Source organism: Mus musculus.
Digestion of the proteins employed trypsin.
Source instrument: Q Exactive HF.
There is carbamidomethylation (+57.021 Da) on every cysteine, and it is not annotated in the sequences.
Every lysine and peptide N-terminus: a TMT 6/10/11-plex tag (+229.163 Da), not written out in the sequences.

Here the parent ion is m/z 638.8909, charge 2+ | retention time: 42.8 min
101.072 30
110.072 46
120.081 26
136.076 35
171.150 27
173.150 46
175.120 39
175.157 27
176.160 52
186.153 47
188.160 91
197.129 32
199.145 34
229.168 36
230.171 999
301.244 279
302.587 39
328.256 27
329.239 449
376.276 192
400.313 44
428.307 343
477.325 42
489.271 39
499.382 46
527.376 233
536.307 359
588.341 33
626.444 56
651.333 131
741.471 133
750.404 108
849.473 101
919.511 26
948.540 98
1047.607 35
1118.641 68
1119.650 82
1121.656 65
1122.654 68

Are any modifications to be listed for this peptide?
No modification to report.

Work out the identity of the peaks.
int VV-CO (171.150), int VV (199.145), intact tag (230.171), a1 (301.244), b1 (329.239), y1 (376.276), a2 (400.313), b2 (428.307), a3 (499.382), b3 (527.376), y2 (536.307), b4 (626.444), y3 (651.333), b5 (741.471), y4 (750.404), y5 (849.473), y6 (948.540)

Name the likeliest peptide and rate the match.
  VVVVDCK: 0.99